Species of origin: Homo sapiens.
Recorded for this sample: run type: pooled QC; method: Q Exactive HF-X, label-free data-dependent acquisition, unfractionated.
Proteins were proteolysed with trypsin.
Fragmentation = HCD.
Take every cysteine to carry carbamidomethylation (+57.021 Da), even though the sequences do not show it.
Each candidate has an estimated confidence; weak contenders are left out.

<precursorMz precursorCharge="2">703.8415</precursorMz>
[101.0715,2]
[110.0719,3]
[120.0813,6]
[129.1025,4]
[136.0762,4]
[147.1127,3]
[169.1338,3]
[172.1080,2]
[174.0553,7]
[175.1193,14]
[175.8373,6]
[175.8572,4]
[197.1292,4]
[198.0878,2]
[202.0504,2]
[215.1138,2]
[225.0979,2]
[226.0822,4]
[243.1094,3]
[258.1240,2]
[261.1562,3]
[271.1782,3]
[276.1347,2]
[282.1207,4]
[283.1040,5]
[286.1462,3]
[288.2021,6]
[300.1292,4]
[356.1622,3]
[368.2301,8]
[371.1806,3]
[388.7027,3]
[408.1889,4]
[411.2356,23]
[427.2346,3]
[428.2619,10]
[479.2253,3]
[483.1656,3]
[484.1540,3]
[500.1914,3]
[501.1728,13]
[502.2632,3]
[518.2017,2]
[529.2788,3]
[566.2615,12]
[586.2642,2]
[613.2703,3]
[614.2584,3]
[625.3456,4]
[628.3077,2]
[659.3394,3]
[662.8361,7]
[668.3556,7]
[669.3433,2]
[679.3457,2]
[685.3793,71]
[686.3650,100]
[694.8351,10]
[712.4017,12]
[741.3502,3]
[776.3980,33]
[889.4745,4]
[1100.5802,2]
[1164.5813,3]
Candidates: {"QNGW(+31.99)LPISAM(+15.99)NK": 0.90}
Chemical formula: C60H95N17O20S
Calculated monoisotopic mass: 1405.6660 Da
From protein: NADH dehydrogenase [ubiquinone] flavoprotein 2, mitochondrial (NDUFV2, P19404)
Residues: 89-100
Organism: Homo sapiens
Observed mass: 1405.668 Da
Annotation:
147.1127	y1 +K
261.1562	y2 +N
408.1889	y3 +M(+15.99)
479.2253	y4 +A
566.2615	y5 +S
679.3457	y6 +I
776.3980	y7 +P
388.7027	y7^2+
889.4745	y8 +L
1164.5813	y10 +GW(+31.99)
243.1094	b2 +QN
300.1292	b3 +G
518.2017	b4 +W(+31.99)
129.1025	y1-H2O
502.2632	y5-CH4SO
712.4017	y7-CH4SO
1100.5802	y10-CH4SO
225.0979	b2-H2O
226.0822	b2-NH3
282.1207	b3-H2O
283.1040	b3-NH3
500.1914	b4-H2O
501.1728	b4-NH3
613.2703	b5-H2O
614.2584	b5-NH3
101.0715	a1
215.1138	a2
694.8351	parent-H2O^2+